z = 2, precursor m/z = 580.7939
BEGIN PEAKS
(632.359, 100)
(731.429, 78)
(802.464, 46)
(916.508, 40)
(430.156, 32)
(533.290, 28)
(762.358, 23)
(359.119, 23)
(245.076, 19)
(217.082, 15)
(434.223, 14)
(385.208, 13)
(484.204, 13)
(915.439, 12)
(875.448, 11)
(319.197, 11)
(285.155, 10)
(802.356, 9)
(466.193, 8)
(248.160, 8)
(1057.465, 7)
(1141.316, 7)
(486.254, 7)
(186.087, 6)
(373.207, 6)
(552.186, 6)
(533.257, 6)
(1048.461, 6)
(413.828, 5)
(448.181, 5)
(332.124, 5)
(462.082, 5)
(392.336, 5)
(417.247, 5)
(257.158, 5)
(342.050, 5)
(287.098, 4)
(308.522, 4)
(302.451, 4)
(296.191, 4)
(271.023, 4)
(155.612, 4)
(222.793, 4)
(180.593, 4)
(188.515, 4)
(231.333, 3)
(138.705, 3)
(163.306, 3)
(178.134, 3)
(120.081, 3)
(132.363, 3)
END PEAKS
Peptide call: DENAVVVDATK (near certain)
Mods: none | Calculated monoisotopic mass: 1159.5721 Da | Matched intensity: 67% | Cleavages seen: 8 of 10 | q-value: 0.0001 | Protein: UDP-N-acetylglucosamine 1-carboxyvinyltransferase 1 (murA1, Q931H5) | Location: 70-80 | Protein's organism: Staphylococcus aureus | Residues the ladder does not order: D1-E2, T10-K11
Annotation:
BEGIN PEAKS
(632.359, 100) = y6
(731.429, 78) = y7
(802.464, 46) = y8
(916.508, 40) = y9
(430.156, 32) = b4
(533.290, 28) = y5
(762.358, 23) = unassigned
(359.119, 23) = b3
(245.076, 19) = b2
(217.082, 15) = a2
(434.223, 14) = y4
(385.208, 13) = int(VVDA)
(484.204, 13) = unassigned
(915.439, 12) = unassigned
(875.448, 11) = unassigned
(319.197, 11) = y3
(285.155, 10) = int(NAV)
(802.356, 9) = unassigned
(466.193, 8) = unassigned
(248.160, 8) = y2
(1057.465, 7) = unassigned
(1141.316, 7) = unassigned
(486.254, 7) = unassigned
(186.087, 6) = int(NA)
(373.207, 6) = unassigned
(552.186, 6) = unassigned
(533.257, 6) = unassigned
(1048.461, 6) = unassigned
(413.828, 5) = unassigned
(448.181, 5) = unassigned
(332.124, 5) = unassigned
(462.082, 5) = unassigned
(392.336, 5) = unassigned
(417.247, 5) = unassigned
(257.158, 5) = unassigned
(342.050, 5) = unassigned
(287.098, 4) = unassigned
(308.522, 4) = unassigned
(302.451, 4) = unassigned
(296.191, 4) = unassigned
(271.023, 4) = unassigned
(155.612, 4) = unassigned
(222.793, 4) = unassigned
(180.593, 4) = unassigned
(188.515, 4) = unassigned
(231.333, 3) = unassigned
(138.705, 3) = unassigned
(163.306, 3) = unassigned
(178.134, 3) = unassigned
(120.081, 3) = unassigned
(132.363, 3) = unassigned
END PEAKS

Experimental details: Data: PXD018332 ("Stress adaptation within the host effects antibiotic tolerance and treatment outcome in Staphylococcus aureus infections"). The sample under study is from Staphylococcus aureus. The study asks how host-mediated stress (acidic pH, neutrophils, murine abscesses) and antibiotic treatment promote antibiotic-tolerant persisters in Staphylococcus aureus. Proteomics of insoluble protein fractions was used to link protein aggregation with dormancy and regrowth. Conditions of this sample: extract: insoluble protein fraction, trypsin digest. The protease used was trypsin. Acquisition instrument: Q Exactive.